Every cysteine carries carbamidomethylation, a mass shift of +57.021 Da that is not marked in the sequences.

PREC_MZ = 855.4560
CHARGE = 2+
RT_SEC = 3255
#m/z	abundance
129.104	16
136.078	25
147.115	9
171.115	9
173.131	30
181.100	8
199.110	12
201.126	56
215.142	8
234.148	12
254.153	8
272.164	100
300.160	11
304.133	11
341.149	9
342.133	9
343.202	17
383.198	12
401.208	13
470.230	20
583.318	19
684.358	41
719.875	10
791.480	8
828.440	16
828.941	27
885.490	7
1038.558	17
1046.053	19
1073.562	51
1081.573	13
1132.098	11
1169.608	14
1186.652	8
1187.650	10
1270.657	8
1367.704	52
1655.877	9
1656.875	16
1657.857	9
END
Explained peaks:
mz,ion
272.164,b(3)
201.126,b(2)
1367.704,y(12)
684.358,y(12)^2
173.131,a(2)
343.202,b(4)
1038.558,y(9)
129.104,y(1)-H2O
1169.608,y(10)
234.148,y(2)
199.110,int. PT
719.875,y(13)^2
171.115,int. PT-CO
147.115,y(1)
1270.657,y(11)
181.100,int. PT-H2O
254.153,b(3)-H2O
What it could be:
1. SLAAPTMSNTELFLSK, 99%
Theoretical neutral mass: 1708.8706 Da
Matched intensity: 55%
Bond coverage: 8 of 15
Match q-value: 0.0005
Source protein: Mannosyl-glycoprotein endo-beta-N-acetylglucosamidase-like domain-containing protein (CNY62_04710, A0A291C1A9)
Protein's organism: Brochothrix thermosphacta
Residues whose order the peaks leave open: S1-L2, S8-L14

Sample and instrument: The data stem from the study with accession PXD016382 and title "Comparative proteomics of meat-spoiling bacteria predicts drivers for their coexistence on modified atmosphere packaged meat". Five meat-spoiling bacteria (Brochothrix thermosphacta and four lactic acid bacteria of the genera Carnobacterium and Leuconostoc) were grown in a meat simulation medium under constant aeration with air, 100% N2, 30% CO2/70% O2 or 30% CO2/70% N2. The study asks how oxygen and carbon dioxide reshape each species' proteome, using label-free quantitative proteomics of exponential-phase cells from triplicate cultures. Sample conditions: material: bacterial cells; medium: meat simulation medium; time: exponential growth phase. Proteolysis was carried out with trypsin. Instrument: Q Exactive HF-X (fragmentation by HCD).